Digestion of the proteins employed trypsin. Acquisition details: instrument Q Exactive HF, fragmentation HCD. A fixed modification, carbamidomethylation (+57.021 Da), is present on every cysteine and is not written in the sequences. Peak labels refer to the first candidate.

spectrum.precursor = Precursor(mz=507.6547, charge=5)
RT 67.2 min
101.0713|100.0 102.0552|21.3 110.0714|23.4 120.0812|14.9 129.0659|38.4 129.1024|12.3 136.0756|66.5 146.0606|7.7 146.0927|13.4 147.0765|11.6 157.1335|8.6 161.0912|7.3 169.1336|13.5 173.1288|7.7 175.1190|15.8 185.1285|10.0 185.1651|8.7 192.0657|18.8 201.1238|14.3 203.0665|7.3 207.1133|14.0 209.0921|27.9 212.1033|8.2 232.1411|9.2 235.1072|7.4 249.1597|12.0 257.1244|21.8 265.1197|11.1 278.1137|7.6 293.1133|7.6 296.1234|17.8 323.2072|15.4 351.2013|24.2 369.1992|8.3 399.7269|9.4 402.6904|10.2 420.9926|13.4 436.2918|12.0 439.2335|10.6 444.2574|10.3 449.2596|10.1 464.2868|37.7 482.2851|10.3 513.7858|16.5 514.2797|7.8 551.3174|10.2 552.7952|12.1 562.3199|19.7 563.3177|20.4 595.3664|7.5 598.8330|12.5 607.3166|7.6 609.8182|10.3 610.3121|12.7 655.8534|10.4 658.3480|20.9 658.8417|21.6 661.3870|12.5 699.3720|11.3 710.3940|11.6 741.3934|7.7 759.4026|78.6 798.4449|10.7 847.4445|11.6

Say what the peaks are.
y1 (175.1190), y4 (562.3199), y5 (661.3870), y6 (798.4449), y6 2+ (399.7269), y7 2+ (449.2596), y8 2+ (513.7858), y9 2+ (563.3177), y10 2+ (598.8330), y11 2+ (655.8534), y12 2+ (699.3720), y13-NH3 2+ (741.3934), a2 (249.1597), immonium E (102.0552), immonium H (110.0714), immonium Y (136.0756)

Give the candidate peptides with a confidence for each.
LYTWDEEVTSNAVEVHVHHLR
Probability: 0.99

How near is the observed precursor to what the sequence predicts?
Calculated m/z: 507.6543; error: +0.8 ppm.

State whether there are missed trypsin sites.
No site was missed.

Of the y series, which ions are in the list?
y1, y4, y5, y6, y7, y8, y9, y10, y11 and y12.

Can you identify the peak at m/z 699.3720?
The peak at m/z 699.3720 is y12 2+: the last 12 residues (SNAVEVHVHHLR), charge 2+.